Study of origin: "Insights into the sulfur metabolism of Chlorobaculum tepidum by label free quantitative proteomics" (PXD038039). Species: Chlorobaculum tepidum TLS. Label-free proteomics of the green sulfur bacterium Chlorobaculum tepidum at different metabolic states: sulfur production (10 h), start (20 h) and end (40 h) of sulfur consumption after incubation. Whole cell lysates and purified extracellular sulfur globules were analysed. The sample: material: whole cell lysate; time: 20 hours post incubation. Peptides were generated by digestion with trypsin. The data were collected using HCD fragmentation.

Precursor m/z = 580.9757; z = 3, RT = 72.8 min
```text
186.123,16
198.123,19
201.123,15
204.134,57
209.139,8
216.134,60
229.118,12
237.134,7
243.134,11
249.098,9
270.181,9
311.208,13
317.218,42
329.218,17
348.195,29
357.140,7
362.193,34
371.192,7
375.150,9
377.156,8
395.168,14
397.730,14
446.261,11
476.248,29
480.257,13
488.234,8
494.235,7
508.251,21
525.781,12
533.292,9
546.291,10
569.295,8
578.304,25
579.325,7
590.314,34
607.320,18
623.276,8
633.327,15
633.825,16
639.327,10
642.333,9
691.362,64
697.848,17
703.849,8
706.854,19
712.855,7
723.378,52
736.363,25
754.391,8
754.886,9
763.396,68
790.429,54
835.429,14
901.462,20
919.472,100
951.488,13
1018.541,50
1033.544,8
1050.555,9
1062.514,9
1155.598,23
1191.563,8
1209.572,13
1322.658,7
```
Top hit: SKIEQHVEVTGSELGK, probability 99%
Molecular formula: C74H125N21O27
Monoisotopic mass: 1739.9054 Da
Mass error: -0.1 ppm
Matched intensity: 83%
Cleavages seen: 13 of 15
Order not shown by the fragments: S1-K2, G15-K16
Peaks accounted for:
- y2-H2O, 186.12
- b2-H2O, 198.12
- internal VT, 201.12
- y2, 204.13
- internal HV-CO, 209.14
- b2, 216.13
- internal VE, 229.12
- internal HV, 237.13
- internal IE, 243.13
- b3-H2O, 311.21
- y3, 317.22
- b3, 329.22
- b6^2, 362.19
- internal IEQ, 371.19
- internal TGSE, 375.15
- internal EQH-H2O, 377.16
- internal EQH, 395.17
- y4, 446.26
- b8^2, 476.25
- internal EQHV, 494.24
- internal IEQH, 508.25
- b9^2, 525.78
- y5, 533.29
- b5-NH3, 569.30
- y11^2, 578.30
- y6, 590.31
- y12-H2O^2, 633.33
- y12-NH3^2, 633.83
- b12-H2O^2, 639.33
- y12^2, 642.33
- y7, 691.36
- y13-H2O^2, 697.85
- b13-H2O^2, 703.85
- y13^2, 706.85
- b13^2, 712.86
- b6, 723.38
- y14-H2O^2, 754.39
- y14-NH3^2, 754.89
- y14^2, 763.40
- y8, 790.43
- y9-H2O, 901.46
- y9, 919.47
- b8, 951.49
- y10, 1018.54
- b9, 1050.56
- y11, 1155.60